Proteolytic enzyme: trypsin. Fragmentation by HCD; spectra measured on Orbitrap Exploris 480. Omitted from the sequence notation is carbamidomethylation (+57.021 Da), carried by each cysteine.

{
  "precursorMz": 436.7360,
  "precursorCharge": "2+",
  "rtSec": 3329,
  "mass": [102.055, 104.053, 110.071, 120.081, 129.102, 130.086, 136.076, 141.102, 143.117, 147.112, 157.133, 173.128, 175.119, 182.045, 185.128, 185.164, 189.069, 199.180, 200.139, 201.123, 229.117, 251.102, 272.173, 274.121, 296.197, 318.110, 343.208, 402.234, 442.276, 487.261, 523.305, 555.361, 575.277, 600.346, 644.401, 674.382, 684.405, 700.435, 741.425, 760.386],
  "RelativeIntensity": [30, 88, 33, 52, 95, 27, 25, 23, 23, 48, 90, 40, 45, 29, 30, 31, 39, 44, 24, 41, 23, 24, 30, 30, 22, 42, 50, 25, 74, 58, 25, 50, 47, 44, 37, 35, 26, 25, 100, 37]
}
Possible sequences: {"MGELVAPR": "99%"}
Chemical formula: C37H65N11O11S
Calculated mass: 871.4586 Da
Intensity explained: 35%
Bonds covered: 7 of 7
Order not fixed by the main ion series: none
Marked peaks: imm E (102.06); imm M (104.05); y1 (175.12); b2 (189.07); y2 (272.17); b3 (318.11); y3 (343.21); y4 (442.28); y5 (555.36); y6 (684.41); y7 (741.43)